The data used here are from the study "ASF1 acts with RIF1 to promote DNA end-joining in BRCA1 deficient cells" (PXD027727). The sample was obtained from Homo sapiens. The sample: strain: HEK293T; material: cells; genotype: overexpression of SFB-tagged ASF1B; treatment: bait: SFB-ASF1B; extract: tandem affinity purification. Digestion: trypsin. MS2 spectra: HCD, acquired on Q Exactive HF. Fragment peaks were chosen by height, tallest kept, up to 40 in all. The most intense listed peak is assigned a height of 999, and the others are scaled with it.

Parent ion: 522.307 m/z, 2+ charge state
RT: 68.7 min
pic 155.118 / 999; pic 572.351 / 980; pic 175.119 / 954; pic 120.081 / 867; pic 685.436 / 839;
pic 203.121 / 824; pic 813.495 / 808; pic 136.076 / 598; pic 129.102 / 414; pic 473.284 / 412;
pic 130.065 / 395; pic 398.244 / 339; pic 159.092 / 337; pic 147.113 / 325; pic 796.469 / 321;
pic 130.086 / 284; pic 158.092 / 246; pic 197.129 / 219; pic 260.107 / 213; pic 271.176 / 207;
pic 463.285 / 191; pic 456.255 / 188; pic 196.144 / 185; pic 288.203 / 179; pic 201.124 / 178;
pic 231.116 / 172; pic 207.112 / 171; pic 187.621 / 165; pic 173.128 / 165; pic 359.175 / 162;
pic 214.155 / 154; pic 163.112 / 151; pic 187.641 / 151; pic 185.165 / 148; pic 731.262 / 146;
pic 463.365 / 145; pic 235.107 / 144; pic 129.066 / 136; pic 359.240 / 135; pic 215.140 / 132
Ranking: {"VMQIVNALR": 0.99}
Chemical formula: C45H82N14O12S | Theoretical neutral mass: 1042.5957 Da | Bond coverage: 7 of 8 | Taxon: Homo sapiens | Precursor neutral mass: 1042.599 Da | Cleavage: one end was not made by the enzyme | Stretches of unproven order: V1-M2
Peak labels: y1 (175.12) | y2 (288.20) | y3 (359.24) | y4 (473.28) | y5 (572.35) | y6 (685.44) | y7 (813.50) | b2 (231.12) | b3 (359.18) | y1-NH3 (158.09) | y2-NH3 (271.18) | y4-NH3 (456.26) | y7-NH3 (796.47) | a2 (203.12) | internal MQ (260.11)